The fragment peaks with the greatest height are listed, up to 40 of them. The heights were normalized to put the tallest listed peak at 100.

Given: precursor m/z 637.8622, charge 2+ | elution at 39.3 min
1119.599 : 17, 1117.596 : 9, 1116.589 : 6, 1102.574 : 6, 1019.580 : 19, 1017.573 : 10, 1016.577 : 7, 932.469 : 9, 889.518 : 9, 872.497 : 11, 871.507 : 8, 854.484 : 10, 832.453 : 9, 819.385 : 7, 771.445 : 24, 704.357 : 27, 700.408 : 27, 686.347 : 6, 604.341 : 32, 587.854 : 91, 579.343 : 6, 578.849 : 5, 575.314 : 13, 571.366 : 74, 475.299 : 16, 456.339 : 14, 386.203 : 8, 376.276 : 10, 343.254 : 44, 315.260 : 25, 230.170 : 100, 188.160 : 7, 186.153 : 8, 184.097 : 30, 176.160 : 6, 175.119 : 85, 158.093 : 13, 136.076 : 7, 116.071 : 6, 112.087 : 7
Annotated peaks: imm. R-NH3 at 112.087; y1-NH3 at 158.093; y1 at 175.119; whole tag at 230.170; a1 at 315.260; b1 at 343.254; y2-NH3 at 386.203; b2 at 456.339; b3 at 571.366; y4 at 575.314; y5-H2O at 686.347; b4 at 700.408; y5 at 704.357; b5 at 771.445; y6 at 819.385; b6-H2O at 854.484; b6 at 872.497; y7 at 932.469
Rank 1: (+229.16)-LLDEATK(+100.02)R (90%)
Mods: a TMT 6/10/11-plex tag on the N-terminus and succinylation on K7
Molecular formula: C52[13C]4H96N13[15N]O19
Monoisotopic mass: 1273.7081 Da
Observed mass: 1273.710 Da
Residues the ladder does not order: none

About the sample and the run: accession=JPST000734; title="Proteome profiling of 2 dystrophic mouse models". Derived from Mus musculus. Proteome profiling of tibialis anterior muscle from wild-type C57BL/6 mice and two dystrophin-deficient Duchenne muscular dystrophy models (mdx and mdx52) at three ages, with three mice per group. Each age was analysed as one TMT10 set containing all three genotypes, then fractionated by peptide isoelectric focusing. Sample details: strain: C57BL/6 background; material: tibialis anterior muscle; health: mixed: healthy and Duchenne muscular dystrophy models; time: 16 weeks of age; multiplexed genotypes: wild type, mdx, mdx52 (3 mice each); fraction: IEF fraction 26. Proteolysis: trypsin. Acquisition details: instrument Q Exactive, fragmentation HCD.